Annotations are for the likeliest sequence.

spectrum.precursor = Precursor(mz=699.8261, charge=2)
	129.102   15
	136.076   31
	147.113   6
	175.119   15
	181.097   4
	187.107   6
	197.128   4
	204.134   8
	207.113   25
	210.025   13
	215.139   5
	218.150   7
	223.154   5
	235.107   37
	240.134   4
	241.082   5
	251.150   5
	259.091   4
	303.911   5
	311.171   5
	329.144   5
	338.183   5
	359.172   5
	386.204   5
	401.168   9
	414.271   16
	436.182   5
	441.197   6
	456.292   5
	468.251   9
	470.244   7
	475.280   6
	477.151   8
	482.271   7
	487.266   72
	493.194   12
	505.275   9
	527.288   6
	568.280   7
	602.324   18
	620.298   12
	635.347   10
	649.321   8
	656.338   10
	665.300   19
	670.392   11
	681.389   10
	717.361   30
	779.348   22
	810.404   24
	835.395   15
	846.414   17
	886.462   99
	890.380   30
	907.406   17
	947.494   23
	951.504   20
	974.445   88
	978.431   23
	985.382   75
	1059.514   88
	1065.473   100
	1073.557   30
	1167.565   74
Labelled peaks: y1 (147.11), y2 (204.13), y4 (505.28), y5 (665.30), y6 (779.35), y7 (907.41), y8 (978.43), y9 (1065.47), b2 (235.11), b6 (620.30), y1-H2O (129.10), y2-NH3 (187.11), y4-H2O (487.27), y7-NH3 (890.38), a2 (207.11), internal W[+15.9949]VG (359.17), internal VSAQ (386.20), internal NC[+57.0215]W[+15.9949] (477.15), imm(Y) (136.08)
Leading candidate: YAVSAQNC[+57.0215]W[+15.9949]VGK
Confidence in the match: fair
Observed mass: 1397.638 Da

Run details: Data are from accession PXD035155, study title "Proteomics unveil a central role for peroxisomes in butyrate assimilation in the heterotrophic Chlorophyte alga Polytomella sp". This one is from Polytomella sp. SAG 198.80. Conditions of this sample: strain: SAG 198.80; material: cells; medium: HAP medium with acetate (1 gC/L); time: exponential growth phase. The digesting enzyme was trypsin. Acquired on Q Exactive HF.